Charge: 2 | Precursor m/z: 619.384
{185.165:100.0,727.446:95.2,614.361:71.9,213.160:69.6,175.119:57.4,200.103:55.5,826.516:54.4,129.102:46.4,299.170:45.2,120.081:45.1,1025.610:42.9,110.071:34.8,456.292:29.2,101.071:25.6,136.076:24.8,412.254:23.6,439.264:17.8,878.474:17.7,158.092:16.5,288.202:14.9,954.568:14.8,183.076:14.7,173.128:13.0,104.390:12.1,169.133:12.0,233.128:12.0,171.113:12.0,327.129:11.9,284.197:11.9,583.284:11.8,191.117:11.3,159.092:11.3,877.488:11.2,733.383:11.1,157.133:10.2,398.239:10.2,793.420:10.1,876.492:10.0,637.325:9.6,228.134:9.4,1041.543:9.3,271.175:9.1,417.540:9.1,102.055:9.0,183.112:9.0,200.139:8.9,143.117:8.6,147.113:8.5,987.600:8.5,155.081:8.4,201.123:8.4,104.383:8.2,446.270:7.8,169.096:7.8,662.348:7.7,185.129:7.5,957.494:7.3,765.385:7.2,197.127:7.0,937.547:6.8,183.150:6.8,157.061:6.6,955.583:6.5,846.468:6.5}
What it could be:
#1 IVAQVLGTPALR (near certain)
Mods: none | Calculated monoisotopic mass: 1236.7554 Da | From protein: Aromatic-amino-acid transaminase TyrB (tyrB, A0ABR4RGW2) | Protein's organism: Bordetella bronchiseptica | Precursor neutral mass: 1236.753 Da | Stretches of unproven order: I1-V2, G7-T8, P9-A10
What each peak is: imm. Q (101.071); int(VA-CO) (143.117); int(AL-CO) (157.133); y1-NH3 (158.092); int(PA) (169.096); int(VA) (171.113); y1 (175.119); int(AL) (185.129); a2 (185.165); int(AQ) (200.103); int(QV-CO) (200.139); b2 (213.160); int(QV) (228.134); y2-NH3 (271.175); b3 (284.197); y2 (288.202); y6-NH3²⁺ (299.170); int(VAQV) (398.239); b4 (412.254); y4-NH3 (439.264); y4 (456.292); y6 (614.361); y7 (727.446); y8 (826.516); y9-NH3 (937.547); y9 (954.568); y10 (1025.610)

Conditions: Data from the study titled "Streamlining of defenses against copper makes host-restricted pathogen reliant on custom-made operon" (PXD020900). Taxonomy: Bordetella bronchiseptica. The sample: material: cells; medium: Stainer-Scholte medium. The protease here was trypsin. Instrument for these spectra: Q Exactive.